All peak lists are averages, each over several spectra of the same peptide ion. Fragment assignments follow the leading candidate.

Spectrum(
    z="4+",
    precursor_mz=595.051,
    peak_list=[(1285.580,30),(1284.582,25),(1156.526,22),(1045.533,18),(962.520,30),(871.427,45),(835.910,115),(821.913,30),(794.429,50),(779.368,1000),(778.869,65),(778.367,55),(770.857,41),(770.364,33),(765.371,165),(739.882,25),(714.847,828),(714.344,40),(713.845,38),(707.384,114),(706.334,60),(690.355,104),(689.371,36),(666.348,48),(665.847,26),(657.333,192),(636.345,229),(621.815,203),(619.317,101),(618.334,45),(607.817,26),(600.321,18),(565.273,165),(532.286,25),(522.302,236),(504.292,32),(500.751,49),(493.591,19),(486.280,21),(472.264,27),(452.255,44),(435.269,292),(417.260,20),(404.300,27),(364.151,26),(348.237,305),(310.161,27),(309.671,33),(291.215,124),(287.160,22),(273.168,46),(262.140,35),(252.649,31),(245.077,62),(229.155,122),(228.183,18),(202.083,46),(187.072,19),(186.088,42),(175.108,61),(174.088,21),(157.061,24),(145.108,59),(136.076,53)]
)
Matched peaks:
- 145.108: whole tag
- 174.088: internal-NS-28
- 186.088: internal-AN
- 187.072: internal-AD
- 202.083: internal-NS
- 245.077: internal-DE
- 252.649: y4-18^2
- 273.168: b1
- 291.215: y1
- 309.671: y5-18^2
- 310.161: y5-17^2
- 348.237: y2
- 417.260: y3-18
- 435.269: y3
- 472.264: b3
- 500.751: b7^2
- 504.292: y4-18
- 522.302: y4
- 565.273: b8^2
- 600.321: b4
- 618.334: y5-18
- 619.317: y5-17
- 621.815: b9^2
- 636.345: y5
- 657.333: b10^2
- 690.355: y6-17
- 706.334: b11-17^2
- 707.384: y6
- 714.847: b11^2
- 770.364: b12-18^2
- 770.857: b12-17^2
- 779.368: b12^2
- 835.910: b13^2
- 871.427: b14^2
Possible identities:
1) (+144.10)-QAQQERDELADEIANSSGK(+144.10) (prob. 99%)
Modifications: an iTRAQ 4-plex tag on the N-terminus and an iTRAQ 4-plex tag on K19
Theoretical neutral mass: 2376.1761 Da
Share of listed intensity explained: 80%

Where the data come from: The sample derives from Plasmodium falciparum. Tandem mass spectra were obtained by HCD.